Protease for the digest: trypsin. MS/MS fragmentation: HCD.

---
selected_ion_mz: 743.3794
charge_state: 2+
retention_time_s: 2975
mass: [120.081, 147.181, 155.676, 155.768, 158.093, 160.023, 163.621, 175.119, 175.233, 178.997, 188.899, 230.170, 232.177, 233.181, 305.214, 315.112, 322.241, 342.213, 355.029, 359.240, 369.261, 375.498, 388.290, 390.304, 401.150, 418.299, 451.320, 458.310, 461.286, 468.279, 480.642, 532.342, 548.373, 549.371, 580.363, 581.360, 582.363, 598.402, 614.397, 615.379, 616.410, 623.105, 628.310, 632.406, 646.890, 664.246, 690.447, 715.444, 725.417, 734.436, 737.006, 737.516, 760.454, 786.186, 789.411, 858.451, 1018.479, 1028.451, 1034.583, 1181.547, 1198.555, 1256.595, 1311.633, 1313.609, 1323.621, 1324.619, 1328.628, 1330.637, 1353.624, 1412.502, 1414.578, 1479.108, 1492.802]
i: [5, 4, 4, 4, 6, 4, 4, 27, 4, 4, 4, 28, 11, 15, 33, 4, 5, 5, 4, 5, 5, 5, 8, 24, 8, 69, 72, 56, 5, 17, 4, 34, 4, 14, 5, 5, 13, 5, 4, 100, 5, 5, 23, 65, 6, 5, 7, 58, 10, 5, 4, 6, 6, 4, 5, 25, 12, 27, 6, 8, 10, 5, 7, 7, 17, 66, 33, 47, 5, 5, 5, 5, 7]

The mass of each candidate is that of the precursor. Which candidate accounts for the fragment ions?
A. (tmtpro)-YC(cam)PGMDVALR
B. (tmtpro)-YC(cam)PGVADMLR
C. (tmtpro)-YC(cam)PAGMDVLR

A, (tmtpro)-YC(cam)PGMDVALR. Matches (b and y ions) = 10 for A, 7 for B and 7 for C.

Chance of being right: 0.99
Fragment ions:
y1: 175.119
y3: 359.240
y4: 458.310
y8: 858.451
y9: 1018.479
b1: 468.279
b2: 628.310
b6: 1028.451
b8: 1198.555
b9: 1311.633
y1-NH3: 158.093
y3-NH3: 342.213
tag ion: 305.214